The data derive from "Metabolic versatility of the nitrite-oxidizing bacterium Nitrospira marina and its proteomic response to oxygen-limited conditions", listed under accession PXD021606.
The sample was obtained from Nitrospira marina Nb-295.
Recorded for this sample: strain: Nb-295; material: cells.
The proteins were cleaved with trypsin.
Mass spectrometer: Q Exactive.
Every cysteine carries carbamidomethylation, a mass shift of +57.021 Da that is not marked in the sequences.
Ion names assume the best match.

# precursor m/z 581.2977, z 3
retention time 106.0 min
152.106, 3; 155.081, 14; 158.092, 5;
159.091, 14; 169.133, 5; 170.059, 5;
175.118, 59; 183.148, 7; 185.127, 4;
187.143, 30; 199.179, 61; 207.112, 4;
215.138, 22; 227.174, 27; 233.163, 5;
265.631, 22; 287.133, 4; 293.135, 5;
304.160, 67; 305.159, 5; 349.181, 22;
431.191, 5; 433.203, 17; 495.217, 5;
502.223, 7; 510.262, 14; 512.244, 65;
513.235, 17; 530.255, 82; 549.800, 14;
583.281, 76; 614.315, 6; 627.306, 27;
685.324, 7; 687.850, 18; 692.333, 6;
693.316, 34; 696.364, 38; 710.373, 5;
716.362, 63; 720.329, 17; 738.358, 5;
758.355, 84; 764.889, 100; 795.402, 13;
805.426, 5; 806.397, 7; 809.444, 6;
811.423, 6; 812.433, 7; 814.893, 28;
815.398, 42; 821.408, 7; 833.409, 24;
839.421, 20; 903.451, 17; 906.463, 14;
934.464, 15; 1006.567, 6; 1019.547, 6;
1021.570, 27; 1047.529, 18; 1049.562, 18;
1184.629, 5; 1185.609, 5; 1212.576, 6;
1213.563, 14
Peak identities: y1 175.118, y2 304.160, y3 433.203, y4 530.255, y4++ 265.631, y5 693.316, y6 806.397, y7 903.451, y12++ 758.355, y13++ 814.893, b2 227.174, b7 839.421, b9 1049.562, y1-NH3 158.092, y2-NH3 287.133, y4-H2O 512.244, b7-H2O 821.408, a2 199.179, a7 811.423, a9 1021.570, int. LT-CO 187.143, int. LT 215.138, y13++ M+1 815.398
Peptide call: ILFDNLTPLYPEER with a sodium ion in place of a proton (+21.982 Da); the site is not settled
Posterior probability: 90%
Other candidates: -